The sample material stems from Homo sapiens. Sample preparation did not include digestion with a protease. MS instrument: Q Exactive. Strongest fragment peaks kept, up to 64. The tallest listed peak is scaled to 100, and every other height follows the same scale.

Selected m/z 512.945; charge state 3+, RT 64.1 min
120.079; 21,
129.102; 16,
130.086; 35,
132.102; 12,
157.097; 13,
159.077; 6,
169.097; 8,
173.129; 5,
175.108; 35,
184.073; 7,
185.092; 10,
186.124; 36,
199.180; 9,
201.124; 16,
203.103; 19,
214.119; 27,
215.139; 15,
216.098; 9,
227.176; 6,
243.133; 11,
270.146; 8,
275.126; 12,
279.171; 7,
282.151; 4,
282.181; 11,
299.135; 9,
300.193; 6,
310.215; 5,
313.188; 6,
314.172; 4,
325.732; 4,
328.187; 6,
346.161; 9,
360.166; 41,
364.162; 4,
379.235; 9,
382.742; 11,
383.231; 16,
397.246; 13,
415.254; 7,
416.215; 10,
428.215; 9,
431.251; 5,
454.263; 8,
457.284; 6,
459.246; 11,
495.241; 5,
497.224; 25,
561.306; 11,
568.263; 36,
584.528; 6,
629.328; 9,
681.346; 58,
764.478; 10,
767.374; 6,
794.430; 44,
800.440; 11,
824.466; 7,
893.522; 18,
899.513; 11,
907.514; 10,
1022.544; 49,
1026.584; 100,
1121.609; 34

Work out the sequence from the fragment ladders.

Since the precursor at m/z 512.945 has charge 3+, its neutral mass is 1535.813 Da.

y-ion ladder, read starting at the C-terminus, from H2O plus a proton (19.018):
y(n) 360.166: +341.148 = a gap, not read here
y(n) 497.224: +137.058 = H
y(n) 568.263: +71.039 = A
y(n) 681.346: +113.083 = L/I
y(n) 794.430: +113.084 = L/I
y(n) 907.514: +113.084 = L/I
y(n) 1022.544: +115.030 = D
y(n) 1121.609: +99.065 = V
Interval from the last y ion to the full peptide (MH+): 415.21 = a gap, not read here

Reading the b ions from the N-terminus, with a proton (1.007) as the start:
b2 203.103: +202.096 = a gap that could be A + M, or C + V, or T + T
b4 416.215: +213.112 = a gap that could be G + R, or N + V

These steps get as far as [202.096][213.112]VDLLLAH[341.148], leaving the gaps open. Leu and Ile weigh the same, so both are written L.

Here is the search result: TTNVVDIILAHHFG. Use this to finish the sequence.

202.096 Da is TT, whose residues add up to 202.095.
213.112 Da is NV, whose residues add up to 213.111.
341.148 Da is HFG, whose residues add up to 341.149.
Calculated mass 1535.810 Da; observed 1535.813 Da.

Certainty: 99%
Peak assignments: 360.17 -> y(3), 497.22 -> y(4), 568.26 -> y(5), 681.35 -> y(6), 794.43 -> y(7), 907.51 -> y(8), 454.26 -> y(8)²⁺, 1022.54 -> y(9), 1121.61 -> y(10), 561.31 -> y(10)²⁺, 203.10 -> b(2), 416.22 -> b(4), 185.09 -> b(2)-H2O, 299.14 -> b(3)-H2O, 175.11 -> a(2), 186.12 -> int NV-CO, 199.18 -> int II-CO, 214.12 -> int NV, 216.10 -> int TN, 227.18 -> int II, 275.13 -> int HH, 313.19 -> int NVV, 314.17 -> int VVD, 328.19 -> int VDI, 346.16 -> int AHH, 428.22 -> int NVVD, 459.25 -> int LAHH, 120.08 -> immonium F